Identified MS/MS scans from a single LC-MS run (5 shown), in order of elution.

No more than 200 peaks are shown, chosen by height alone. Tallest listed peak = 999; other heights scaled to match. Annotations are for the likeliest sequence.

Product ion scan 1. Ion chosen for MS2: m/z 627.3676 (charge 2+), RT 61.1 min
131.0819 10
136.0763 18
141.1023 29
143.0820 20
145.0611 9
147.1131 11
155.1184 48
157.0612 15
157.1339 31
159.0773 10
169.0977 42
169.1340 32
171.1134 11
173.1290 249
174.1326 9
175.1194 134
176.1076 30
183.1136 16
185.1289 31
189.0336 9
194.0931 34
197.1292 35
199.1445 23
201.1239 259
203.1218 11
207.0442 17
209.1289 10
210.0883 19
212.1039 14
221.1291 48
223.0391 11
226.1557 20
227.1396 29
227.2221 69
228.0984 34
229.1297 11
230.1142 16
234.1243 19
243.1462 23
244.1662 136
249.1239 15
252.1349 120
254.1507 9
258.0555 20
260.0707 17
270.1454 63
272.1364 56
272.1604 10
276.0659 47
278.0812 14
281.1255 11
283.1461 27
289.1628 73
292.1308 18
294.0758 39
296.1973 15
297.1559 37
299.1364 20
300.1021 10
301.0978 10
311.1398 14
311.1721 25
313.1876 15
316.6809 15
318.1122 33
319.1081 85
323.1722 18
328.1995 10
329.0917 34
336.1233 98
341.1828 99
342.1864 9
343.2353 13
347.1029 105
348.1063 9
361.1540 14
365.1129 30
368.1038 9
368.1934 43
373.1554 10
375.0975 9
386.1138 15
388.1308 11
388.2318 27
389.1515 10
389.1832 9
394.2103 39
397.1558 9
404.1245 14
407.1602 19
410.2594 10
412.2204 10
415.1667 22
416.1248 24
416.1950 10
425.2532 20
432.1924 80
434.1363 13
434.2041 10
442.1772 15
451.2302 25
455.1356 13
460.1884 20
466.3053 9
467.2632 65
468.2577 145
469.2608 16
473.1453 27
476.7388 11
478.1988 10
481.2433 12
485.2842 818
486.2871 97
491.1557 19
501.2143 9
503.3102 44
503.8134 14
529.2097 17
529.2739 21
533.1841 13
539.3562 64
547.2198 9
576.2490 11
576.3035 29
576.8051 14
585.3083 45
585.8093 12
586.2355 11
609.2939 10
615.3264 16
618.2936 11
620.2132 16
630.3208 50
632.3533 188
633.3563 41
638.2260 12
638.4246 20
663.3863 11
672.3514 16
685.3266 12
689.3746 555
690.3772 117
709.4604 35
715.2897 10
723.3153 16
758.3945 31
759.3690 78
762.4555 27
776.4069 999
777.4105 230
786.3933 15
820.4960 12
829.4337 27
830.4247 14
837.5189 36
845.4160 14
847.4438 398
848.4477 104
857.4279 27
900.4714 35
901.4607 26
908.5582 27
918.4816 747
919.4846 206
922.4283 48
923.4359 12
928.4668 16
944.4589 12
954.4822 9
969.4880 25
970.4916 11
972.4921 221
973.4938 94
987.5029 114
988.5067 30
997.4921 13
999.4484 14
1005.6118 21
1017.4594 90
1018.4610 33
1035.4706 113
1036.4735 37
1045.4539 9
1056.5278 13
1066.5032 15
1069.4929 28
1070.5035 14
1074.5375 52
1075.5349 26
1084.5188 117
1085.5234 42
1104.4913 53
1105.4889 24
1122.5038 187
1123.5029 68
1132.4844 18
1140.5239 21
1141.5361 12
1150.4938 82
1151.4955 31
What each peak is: y1 +K at 147.1131, y2 +P at 244.1662, y3 +V at 343.2353, y5 +PV at 539.3562, y6 +V at 638.4246, y7 +A at 709.4604, y8 +Q at 837.5189, y9 +A at 908.5582, y10 +P at 1005.6118, y10^2+ at 503.3102, b2 +FT at 249.1239, y2-H2O at 226.1557, y2-NH3 at 227.1396, y8-NH3 at 820.4960, a2 at 221.1291, y10^2+ M+1 at 503.8134
Likeliest peptide: FTPAQAVPVVPK
ID confidence: 0.85
Other possibilities: anything else - 0.15
Organism: Danio rerio
Measured neutral mass: 1252.721 Da
Order not shown by the fragments: F1-T2, P8-V9

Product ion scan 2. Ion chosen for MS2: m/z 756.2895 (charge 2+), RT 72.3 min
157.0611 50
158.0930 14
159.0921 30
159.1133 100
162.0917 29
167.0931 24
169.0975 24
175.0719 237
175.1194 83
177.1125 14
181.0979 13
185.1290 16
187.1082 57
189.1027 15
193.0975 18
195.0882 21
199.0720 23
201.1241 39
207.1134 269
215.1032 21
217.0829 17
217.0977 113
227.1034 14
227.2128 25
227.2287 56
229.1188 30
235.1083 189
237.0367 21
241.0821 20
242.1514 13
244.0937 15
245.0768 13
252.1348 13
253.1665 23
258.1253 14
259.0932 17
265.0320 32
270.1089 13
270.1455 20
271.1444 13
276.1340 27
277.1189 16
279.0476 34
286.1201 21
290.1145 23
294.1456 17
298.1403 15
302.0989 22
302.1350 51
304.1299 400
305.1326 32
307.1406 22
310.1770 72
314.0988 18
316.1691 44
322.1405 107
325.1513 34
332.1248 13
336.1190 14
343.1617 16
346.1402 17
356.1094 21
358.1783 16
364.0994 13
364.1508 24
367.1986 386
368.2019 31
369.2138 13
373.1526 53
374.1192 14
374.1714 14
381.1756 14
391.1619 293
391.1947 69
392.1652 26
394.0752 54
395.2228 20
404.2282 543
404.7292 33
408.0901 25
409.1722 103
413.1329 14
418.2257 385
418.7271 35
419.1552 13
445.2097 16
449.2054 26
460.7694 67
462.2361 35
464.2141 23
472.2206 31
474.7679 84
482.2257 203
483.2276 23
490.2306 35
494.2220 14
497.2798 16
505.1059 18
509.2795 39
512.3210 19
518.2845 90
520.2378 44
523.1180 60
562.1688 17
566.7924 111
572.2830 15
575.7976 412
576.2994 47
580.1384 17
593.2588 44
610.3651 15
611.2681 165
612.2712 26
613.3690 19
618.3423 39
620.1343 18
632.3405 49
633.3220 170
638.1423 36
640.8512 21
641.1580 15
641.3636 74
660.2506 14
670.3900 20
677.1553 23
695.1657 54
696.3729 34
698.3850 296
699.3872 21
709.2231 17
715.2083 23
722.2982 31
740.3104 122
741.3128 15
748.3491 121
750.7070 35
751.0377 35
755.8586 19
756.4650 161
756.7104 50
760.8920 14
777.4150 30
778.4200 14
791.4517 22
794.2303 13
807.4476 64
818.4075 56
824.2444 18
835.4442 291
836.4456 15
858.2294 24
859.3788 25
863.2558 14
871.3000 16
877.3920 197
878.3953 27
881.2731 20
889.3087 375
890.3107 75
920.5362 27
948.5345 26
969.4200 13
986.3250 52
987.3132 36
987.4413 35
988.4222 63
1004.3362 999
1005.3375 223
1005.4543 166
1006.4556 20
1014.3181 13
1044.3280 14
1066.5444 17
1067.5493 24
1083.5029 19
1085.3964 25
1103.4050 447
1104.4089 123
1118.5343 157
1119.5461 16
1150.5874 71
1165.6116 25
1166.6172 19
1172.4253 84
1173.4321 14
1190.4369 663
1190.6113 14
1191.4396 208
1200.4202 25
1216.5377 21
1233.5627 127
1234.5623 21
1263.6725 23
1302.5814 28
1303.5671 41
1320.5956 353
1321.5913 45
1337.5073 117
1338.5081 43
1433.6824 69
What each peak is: y2 +YK at 310.1770, y3 +G at 367.1986, y4 +D at 482.2257, y5 +E at 611.2681, y6 +E at 740.3104, y7 +C[+45.9877] at 889.3087, y8 +D at 1004.3362, y9 +V at 1103.4050, y10 +S at 1190.4369, y11 +F at 1337.5073, b2 +SS at 175.0719, b3 +F at 322.1405, b4 +S at 409.1722, y4-H2O at 464.2141, y5-H2O at 593.2588, y6-H2O at 722.2982, y7-H2O at 871.3000, y8-H2O at 986.3250, y8-NH3 at 987.3132, y9-H2O at 1085.3964, y10-H2O at 1172.4253, y11-H2O^2+ at 660.2506, b2-H2O at 157.0611, b3-H2O at 304.1299, b4-H2O at 391.1619, b5-H2O at 490.2306, a3 at 294.1456, a4 at 381.1756, internal SV-CO at 159.1133, internal SV-H2O at 169.0975, internal SV at 187.1082, internal SF-CO at 207.1134, internal VD at 215.1032, internal ED-CO at 217.0829, internal SF-H2O at 217.0977, internal SF at 235.1083, internal DC[+45.9877]-CO at 237.0367, internal EE-H2O at 241.0821, internal ED at 245.0768, internal EE at 259.0932, internal DC[+45.9877] at 265.0320, internal C[+45.9877]E at 279.0476, internal EDG at 302.0989, internal SVD at 302.1350, internal DGY at 336.1190, internal EED-H2O at 356.1094, internal VDC[+45.9877] at 364.0994, internal EED at 374.1192, internal DC[+45.9877]E at 394.0752, internal C[+45.9877]EE at 408.0901, internal FSVD at 449.2054, internal DC[+45.9877]EE at 523.1180, b3-H2O M+1 at 305.1326, y3 M+1 at 368.2019, b4-H2O M+1 at 392.1652, y4 M+1 at 483.2276, y5 M+1 at 612.2712, y6 M+1 at 741.3128, y7 M+1 at 890.3107, y8 M+1 at 1005.3375, y9 M+1 at 1104.4089, y10-H2O M+1 at 1173.4321, y10 M+1 at 1191.4396, y11 M+1 at 1338.5081
Likeliest peptide: SSFSVDC[+45.9877]EEDGYK
ID confidence: 0.90
Other possibilities: none found
Organism: Danio rerio
Measured neutral mass: 1510.564 Da

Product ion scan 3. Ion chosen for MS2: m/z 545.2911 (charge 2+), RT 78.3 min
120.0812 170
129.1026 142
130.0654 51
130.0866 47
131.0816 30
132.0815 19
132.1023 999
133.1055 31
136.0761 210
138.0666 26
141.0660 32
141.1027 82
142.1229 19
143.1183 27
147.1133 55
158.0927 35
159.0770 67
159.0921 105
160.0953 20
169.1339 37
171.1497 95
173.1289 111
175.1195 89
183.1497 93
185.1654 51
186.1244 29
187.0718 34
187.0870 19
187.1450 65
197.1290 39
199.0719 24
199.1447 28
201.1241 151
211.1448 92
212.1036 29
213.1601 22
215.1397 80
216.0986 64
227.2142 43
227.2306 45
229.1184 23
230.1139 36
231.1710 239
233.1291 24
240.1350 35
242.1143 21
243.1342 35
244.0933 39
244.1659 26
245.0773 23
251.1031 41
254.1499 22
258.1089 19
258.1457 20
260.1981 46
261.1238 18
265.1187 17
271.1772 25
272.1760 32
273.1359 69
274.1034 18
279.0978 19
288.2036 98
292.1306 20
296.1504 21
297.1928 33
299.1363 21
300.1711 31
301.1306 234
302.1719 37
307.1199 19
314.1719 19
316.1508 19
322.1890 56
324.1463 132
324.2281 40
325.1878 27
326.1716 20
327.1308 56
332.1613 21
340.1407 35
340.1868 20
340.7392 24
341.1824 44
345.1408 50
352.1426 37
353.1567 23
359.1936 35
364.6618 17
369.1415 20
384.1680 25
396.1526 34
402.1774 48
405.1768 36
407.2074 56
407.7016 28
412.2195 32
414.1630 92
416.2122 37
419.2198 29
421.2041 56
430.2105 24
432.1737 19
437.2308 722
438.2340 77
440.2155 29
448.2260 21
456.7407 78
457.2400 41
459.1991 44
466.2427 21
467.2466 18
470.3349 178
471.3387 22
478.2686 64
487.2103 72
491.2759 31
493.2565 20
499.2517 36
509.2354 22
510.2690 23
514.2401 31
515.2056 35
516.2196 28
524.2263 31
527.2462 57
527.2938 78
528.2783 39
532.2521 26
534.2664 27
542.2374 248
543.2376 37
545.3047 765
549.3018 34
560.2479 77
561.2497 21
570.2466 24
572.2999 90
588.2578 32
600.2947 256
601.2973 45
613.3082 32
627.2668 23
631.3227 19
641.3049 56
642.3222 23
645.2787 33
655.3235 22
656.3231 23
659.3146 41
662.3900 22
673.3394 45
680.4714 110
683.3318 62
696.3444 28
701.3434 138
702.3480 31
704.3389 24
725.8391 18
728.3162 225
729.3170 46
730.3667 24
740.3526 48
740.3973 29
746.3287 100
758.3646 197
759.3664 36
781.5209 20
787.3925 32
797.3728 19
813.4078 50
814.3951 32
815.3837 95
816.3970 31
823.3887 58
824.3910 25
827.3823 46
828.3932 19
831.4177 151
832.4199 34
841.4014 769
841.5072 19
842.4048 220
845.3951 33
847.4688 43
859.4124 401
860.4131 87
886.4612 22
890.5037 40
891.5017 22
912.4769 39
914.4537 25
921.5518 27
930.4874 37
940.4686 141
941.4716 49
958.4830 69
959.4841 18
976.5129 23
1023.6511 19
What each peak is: y1 +L at 132.1023, y2 +V at 231.1710, b2 +IW at 300.1711, b3 +H at 437.2308, b4 +Y at 600.2947, b5 +T at 701.3434, b6 +G at 758.3646, b7 +T at 859.4124, b7^2+ at 430.2105, b8 +V at 958.4830, y2-H2O at 213.1601, b3-H2O at 419.2198, b5-H2O at 683.3318, b6-H2O at 740.3526, b7-H2O at 841.4014, b7-H2O^2+ at 421.2041, b8-H2O at 940.4686, a2 at 272.1760, a4 at 572.2999, a6 at 730.3667, a7 at 831.4177, a8 at 930.4874, internal TG-CO at 131.0816, internal TG-H2O at 141.0660, internal TG at 159.0770, internal TV-CO at 173.1289, internal TV at 201.1241, internal GTV-H2O at 240.1350, internal GTV at 258.1457, internal YT at 265.1187, internal HY-CO at 273.1359, internal WH-CO at 296.1504, internal HY at 301.1306, internal WH at 324.1463, internal TGTV at 359.1936, internal HYT-H2O at 384.1680, internal HYT at 402.1774, internal HYTG at 459.1991, internal WHY at 487.2103, internal WHYT at 588.2578, Y immonium at 136.0761, W immonium at 159.0921, y1 M+1 at 133.1055, W immonium M+1 at 160.0953, b3 M+1 at 438.2340, b4 M+1 at 601.2973, b5 M+1 at 702.3480, b6 M+1 at 759.3664, a7 M+1 at 832.4199, b7-H2O M+1 at 842.4048, b7 M+1 at 860.4131, b8-H2O M+1 at 941.4716, b8 M+1 at 959.4841
Likeliest peptide: IWHYTGTVL
ID confidence: 0.99
Other possibilities: none found
Organism: Danio rerio
Measured neutral mass: 1088.568 Da
Order not shown by the fragments: I1-W2

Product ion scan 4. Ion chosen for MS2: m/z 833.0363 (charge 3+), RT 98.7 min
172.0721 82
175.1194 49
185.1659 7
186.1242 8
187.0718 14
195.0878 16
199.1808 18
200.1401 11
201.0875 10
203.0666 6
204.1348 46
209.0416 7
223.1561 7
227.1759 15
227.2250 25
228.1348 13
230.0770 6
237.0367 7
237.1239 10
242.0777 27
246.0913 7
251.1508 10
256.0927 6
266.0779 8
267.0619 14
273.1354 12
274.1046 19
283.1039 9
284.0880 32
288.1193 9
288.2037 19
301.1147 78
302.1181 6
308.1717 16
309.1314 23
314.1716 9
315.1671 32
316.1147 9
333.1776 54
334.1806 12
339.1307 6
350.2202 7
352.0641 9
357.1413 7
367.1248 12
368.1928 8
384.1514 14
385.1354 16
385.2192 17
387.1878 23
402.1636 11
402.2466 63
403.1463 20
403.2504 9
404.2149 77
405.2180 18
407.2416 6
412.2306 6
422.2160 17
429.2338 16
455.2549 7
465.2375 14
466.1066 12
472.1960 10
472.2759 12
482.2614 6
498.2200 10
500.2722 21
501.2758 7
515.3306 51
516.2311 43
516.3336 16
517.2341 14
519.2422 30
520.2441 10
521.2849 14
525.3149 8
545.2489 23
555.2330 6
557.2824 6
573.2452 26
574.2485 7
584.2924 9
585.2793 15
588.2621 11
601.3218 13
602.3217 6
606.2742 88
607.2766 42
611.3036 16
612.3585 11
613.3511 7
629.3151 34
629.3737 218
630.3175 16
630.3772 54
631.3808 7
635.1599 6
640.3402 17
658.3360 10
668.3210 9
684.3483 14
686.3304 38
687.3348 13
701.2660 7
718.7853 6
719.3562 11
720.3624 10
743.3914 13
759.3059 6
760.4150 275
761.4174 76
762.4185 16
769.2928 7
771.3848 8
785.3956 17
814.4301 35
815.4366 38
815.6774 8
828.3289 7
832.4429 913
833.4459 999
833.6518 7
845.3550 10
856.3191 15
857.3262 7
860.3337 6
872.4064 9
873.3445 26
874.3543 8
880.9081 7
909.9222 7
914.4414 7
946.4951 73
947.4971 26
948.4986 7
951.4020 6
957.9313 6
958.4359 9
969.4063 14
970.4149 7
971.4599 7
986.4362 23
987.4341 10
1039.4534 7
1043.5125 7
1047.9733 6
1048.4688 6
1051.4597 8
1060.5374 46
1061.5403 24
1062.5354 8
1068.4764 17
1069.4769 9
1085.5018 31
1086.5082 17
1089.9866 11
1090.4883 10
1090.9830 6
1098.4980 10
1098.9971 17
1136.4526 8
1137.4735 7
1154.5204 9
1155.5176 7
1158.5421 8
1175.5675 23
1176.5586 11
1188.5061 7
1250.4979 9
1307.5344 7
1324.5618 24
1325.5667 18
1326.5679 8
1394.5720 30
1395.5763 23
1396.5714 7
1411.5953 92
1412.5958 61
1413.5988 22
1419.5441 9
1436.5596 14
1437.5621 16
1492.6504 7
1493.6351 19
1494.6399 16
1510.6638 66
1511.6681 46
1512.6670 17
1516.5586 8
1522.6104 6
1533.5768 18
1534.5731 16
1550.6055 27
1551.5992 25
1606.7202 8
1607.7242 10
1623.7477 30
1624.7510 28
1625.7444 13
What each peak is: y1 +R at 175.1194, y2 +L at 288.2037, y3 +N at 402.2466, y4 +I at 515.3306, y5 +N at 629.3737, y6 +M at 760.4150, y7 +W at 946.4951, y8 +N at 1060.5374, y9 +D at 1175.5675, y10 +C[+45.9877] at 1324.5618, y11 +S at 1411.5953, y12 +V at 1510.6638, y13 +L at 1623.7477, y14^2+ +H at 880.9081, y17^2+ +YNG at 1047.9733, y18^2+ +T at 1098.4980, b2 +NG at 172.0721, b3 +E at 301.1147, b4 +T at 402.1636, b8 at 873.3445, b9 +L at 986.4362, b10 +V at 1085.5018, b13 +SC[+45.9877]D at 1436.5596, b13^2+ at 718.7853, b14 +N at 1550.6055, y3-NH3 at 385.2192, y6-NH3 at 743.3914, y7-NH3^2+ at 465.2375, y8-NH3 at 1043.5125, y9-NH3 at 1158.5421, y10-NH3 at 1307.5344, y11-NH3 at 1394.5720, y12-H2O at 1492.6504, y12-NH3 at 1493.6351, y13-NH3 at 1606.7202, y16-NH3^2+ at 957.9313, y17-NH3^2+ at 1039.4534, y18-NH3^2+ at 1089.9866, b3-H2O at 283.1039, b3-NH3 at 284.0880, b4-H2O at 384.1514, b4-NH3 at 385.1354, b8-NH3 at 856.3191, b9-NH3 at 969.4063, b10-NH3 at 1068.4764, b11-H2O at 1154.5204, b13-NH3 at 1419.5441, b14-NH3 at 1533.5768, b15-NH3^2+ at 860.3337, a8 at 845.3550, a9 at 958.4359, a14 at 1522.6104, internal GE at 187.0718, internal GH at 195.0878, internal NI-CO at 200.1401, internal SC[+45.9877]-CO at 209.0416, internal HL-CO at 223.1561, internal NI at 228.1348, internal DN at 230.0770, internal SC[+45.9877] at 237.0367, internal MN at 246.0913, internal HL at 251.1508, internal GET at 288.1193, internal GHL at 308.1717, internal NGH at 309.1314, internal HLV at 350.2202, internal SC[+45.9877]D at 352.0641, internal GHLV at 407.2416, internal NGHL at 422.2160, internal SC[+45.9877]DN at 466.1066, internal YNGH at 472.1960, b3 M+1 at 302.1181, y3 M+1 at 403.2504, y4 M+1 at 516.3336, y5 M+1 at 630.3772, y5 M+2 at 631.3808, y6 M+1 at 761.4174, y6 M+2 at 762.4185, b8-NH3 M+1 at 857.3262, b8 M+1 at 874.3543, y7 M+1 at 947.4971, y7 M+2 at 948.4986, b9-NH3 M+1 at 970.4149, b9 M+1 at 987.4341, y17^2+ M+1 at 1048.4688, y8 M+1 at 1061.5403, y8 M+2 at 1062.5354, b10-NH3 M+1 at 1069.4769, b10 M+1 at 1086.5082, y18-NH3^2+ M+1 at 1090.4883, y18-NH3^2+ M+2 at 1090.9830, y18^2+ M+1 at 1098.9971, b11-H2O M+1 at 1155.5176, y10 M+1 at 1325.5667, y10 M+2 at 1326.5679, y11-NH3 M+1 at 1395.5763, y11-NH3 M+2 at 1396.5714, y11 M+1 at 1412.5958, y11 M+2 at 1413.5988, b13 M+1 at 1437.5621, y12-NH3 M+1 at 1494.6399, y12 M+1 at 1511.6681, y12 M+2 at 1512.6670, b14-NH3 M+1 at 1534.5731, b14 M+1 at 1551.5992, y13-NH3 M+1 at 1607.7242, y13 M+1 at 1624.7510, y13 M+2 at 1625.7444
Likeliest peptide: NGETYNGHLVSC[+45.9877]DNWMNINLR as its M+1 isotope
ID confidence: 0.90
Other possibilities: none found
Organism: Danio rerio
Measured neutral mass: 2496.087 Da (M+1 peak)

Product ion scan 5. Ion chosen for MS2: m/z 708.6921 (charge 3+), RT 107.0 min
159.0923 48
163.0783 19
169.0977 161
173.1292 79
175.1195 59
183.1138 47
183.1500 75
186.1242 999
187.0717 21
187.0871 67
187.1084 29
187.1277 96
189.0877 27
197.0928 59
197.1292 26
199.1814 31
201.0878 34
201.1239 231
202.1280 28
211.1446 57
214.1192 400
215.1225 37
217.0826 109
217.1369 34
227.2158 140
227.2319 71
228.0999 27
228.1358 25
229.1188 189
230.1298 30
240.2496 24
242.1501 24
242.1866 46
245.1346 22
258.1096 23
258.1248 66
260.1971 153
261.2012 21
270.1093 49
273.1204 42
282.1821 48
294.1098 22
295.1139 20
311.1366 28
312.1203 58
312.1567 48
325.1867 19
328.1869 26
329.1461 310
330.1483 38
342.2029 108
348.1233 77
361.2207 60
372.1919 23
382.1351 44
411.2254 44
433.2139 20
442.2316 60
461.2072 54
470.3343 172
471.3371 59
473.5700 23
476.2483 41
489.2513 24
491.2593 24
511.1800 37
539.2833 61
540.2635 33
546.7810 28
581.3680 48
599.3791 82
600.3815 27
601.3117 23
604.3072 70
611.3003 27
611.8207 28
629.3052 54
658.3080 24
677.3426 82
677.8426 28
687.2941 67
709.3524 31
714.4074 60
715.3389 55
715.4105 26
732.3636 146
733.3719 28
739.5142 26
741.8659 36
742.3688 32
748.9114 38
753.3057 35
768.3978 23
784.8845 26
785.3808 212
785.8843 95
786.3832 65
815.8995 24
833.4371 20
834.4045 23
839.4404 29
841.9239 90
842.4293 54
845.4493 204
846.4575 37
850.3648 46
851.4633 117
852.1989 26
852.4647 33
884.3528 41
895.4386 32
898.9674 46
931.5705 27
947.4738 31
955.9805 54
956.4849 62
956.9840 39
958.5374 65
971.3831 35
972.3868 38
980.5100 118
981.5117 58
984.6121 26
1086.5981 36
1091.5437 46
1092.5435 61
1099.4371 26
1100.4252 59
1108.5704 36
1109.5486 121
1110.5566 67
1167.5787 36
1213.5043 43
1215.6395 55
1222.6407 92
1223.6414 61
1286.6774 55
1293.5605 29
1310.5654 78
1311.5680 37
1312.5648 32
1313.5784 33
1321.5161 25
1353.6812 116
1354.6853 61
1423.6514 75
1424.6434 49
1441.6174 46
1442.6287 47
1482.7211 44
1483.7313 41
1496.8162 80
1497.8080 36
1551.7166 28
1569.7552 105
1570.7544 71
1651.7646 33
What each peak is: y2 +LK at 260.1971, y4 +PI at 470.3343, y5 +E at 599.3791, y6 +D at 714.4074, y7 +H at 851.4633, y8 +E at 980.5100, y9 +Q[+0.9840] at 1109.5486, y10 +L at 1222.6407, y10^2+ at 611.8207, y11 +M at 1353.6812, y11^2+ at 677.3426, y12 +E at 1482.7211, y12^2+ at 741.8659, y13 +S at 1569.7552, y13^2+ at 785.3808, y14^2+ +L at 841.9239, y16^2+ +DL at 955.9805, b2 +NV at 214.1192, b3 +D at 329.1461, b4 +L at 442.2316, y2-H2O at 242.1866, y5-H2O at 581.3680, y9-H2O at 1091.5437, y16-NH3^2+ at 947.4738, b2-NH3 at 197.0928, b3-H2O at 311.1366, b3-NH3 at 312.1203, a2 at 186.1242, internal LS-CO at 173.1292, internal LS-H2O at 183.1138, internal PI-CO at 183.1500, internal SE-CO at 189.0877, internal LS at 201.1239, internal PI at 211.1446, internal SE at 217.0826, internal ML-CO at 217.1369, internal DL at 229.1188, internal ML at 245.1346, internal VDL at 328.1869, internal DLL at 342.2029, internal SEM at 348.1233, internal EHD at 382.1351, internal LSEM at 461.2072, internal Q[+0.9840]EHD at 511.1800, internal LS M+1 at 202.1280, b2 M+1 at 215.1225, y2 M+1 at 261.2012, b3 M+1 at 330.1483, y4 M+1 at 471.3371, y5 M+1 at 600.3815, y11^2+ M+1 at 677.8426, y6 M+1 at 715.4105, y12^2+ M+1 at 742.3688, y13^2+ M+1 at 785.8843, y13^2+ M+2 at 786.3832, y14^2+ M+1 at 842.4293, y7 M+1 at 852.4647, y16^2+ M+1 at 956.4849, y16^2+ M+2 at 956.9840, y8 M+1 at 981.5117, y9-H2O M+1 at 1092.5435, y9 M+1 at 1110.5566, y10 M+1 at 1223.6414, y11 M+1 at 1354.6853, y12 M+1 at 1483.7313, y13 M+1 at 1570.7544
Likeliest peptide: NVDLLSEMLQ[+0.9840]EHDEPILK
ID confidence: 0.99
Other possibilities: none found
Organism: Danio rerio
Measured neutral mass: 2123.054 Da
Order not shown by the fragments: N1-V2, P15-I16, L17-K18

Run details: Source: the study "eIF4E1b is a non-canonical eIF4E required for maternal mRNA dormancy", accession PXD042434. Sampled organism(s): Danio rerio. Peptides were generated by digestion with trypsin. Fragmentation: HCD.